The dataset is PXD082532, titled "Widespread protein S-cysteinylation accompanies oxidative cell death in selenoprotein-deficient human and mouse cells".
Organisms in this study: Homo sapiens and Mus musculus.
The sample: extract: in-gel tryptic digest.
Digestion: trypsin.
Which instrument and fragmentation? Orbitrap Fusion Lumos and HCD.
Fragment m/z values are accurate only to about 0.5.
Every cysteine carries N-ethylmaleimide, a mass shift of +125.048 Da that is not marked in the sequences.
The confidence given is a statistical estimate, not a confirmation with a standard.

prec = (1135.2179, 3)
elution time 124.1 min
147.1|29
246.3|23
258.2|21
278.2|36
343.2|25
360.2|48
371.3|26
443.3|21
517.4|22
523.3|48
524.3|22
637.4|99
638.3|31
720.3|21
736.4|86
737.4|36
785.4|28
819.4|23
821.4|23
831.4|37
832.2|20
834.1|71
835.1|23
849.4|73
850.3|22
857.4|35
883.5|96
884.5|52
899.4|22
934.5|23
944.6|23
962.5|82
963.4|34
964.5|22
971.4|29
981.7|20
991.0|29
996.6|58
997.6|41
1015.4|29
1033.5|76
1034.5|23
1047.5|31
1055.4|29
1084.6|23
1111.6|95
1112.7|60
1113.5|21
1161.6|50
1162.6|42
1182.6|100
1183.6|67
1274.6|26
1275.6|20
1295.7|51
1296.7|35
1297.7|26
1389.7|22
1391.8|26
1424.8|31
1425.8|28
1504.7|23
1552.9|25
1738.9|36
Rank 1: (ac)-KSEM(ox)ESVLAQLDNYGQQELADLFVNYNVK
Assignment confidence: 80%
Fragment annotation: 147.1: y_1, 246.3: y_2, 258.2: b_2, 343.2: y_3-NH3, 360.2: y_3, 517.4: b_9++, 523.3: y_4, 524.3: y_4 13C, 637.4: y_5, 638.3: y_5 13C, 736.4: y_6, 737.4: y_6 13C, 821.4: a_7, 831.4: b_7-H2O, 832.2: b_7-H2O 13C, 834.1: b_14++, 849.4: b_7, 850.3: b_7 13C, 883.5: y_7, 884.5: y_7 13C, 934.5: a_8, 962.5: b_8, 963.4: b_8 13C, 981.7: b_17-H2O++, 996.6: y_8, 997.6: y_8 13C, 1015.4: b_9-H2O, 1033.5: b_9, 1034.5: b_9 13C, 1055.4: b_18++, 1111.6: y_9, 1112.7: y_9 13C, 1161.6: b_10, 1162.6: b_10 13C, 1182.6: y_10, 1183.6: y_10 13C, 1274.6: b_11, 1275.6: b_11 13C, 1295.7: y_11, 1296.7: y_11 13C, 1389.7: b_12, 1424.8: y_12, 1425.8: y_12 13C, 1552.9: y_13